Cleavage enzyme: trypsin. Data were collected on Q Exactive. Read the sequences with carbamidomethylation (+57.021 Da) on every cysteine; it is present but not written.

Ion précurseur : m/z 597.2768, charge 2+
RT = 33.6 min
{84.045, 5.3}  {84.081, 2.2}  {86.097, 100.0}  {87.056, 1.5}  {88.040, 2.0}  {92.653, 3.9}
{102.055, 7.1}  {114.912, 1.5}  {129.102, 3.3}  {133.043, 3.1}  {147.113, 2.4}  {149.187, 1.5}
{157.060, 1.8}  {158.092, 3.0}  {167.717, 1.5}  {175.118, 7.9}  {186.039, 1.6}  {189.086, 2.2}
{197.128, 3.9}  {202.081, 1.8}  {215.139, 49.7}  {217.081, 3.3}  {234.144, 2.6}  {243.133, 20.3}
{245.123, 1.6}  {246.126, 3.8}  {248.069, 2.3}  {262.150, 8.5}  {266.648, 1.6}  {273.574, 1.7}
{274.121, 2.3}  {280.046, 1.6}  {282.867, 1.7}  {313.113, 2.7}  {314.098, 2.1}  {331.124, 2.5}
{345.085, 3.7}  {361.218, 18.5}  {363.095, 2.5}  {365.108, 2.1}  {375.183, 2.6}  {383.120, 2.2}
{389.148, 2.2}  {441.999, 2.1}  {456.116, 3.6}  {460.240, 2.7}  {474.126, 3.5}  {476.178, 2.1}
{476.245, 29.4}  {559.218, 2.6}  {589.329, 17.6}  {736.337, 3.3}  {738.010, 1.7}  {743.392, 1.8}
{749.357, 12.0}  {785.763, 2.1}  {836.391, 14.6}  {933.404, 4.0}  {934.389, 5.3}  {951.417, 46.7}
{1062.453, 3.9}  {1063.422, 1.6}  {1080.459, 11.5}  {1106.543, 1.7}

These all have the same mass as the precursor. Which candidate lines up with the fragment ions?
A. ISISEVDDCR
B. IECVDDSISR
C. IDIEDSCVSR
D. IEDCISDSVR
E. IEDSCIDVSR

Which one? E, IEDSCIDVSR.

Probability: 99%
Peak labels: 84.045 is imm E-18; 86.097 is imm L/I; 88.040 is imm D; 102.055 is imm E; 133.043 is imm C(cam); 158.092 is y_1-17; 175.118 is y_1; 215.139 is a_2; 243.133 is b_2; 245.123 is y_2-17; 246.126 is int CI-28; 248.069 is int SC; 262.150 is y_2; 274.121 is int CI; 345.085 is int DSC-18; 361.218 is y_3; 363.095 is int DSC; 375.183 is y_6^2; 389.148 is int CID; 476.178 is int DSCI; 476.245 is y_4; 589.329 is y_5; 749.357 is y_6; 836.391 is y_7; 933.404 is y_8-18; 934.389 is y_8-17; 951.417 is y_8; 1062.453 is y_9-18; 1080.459 is y_9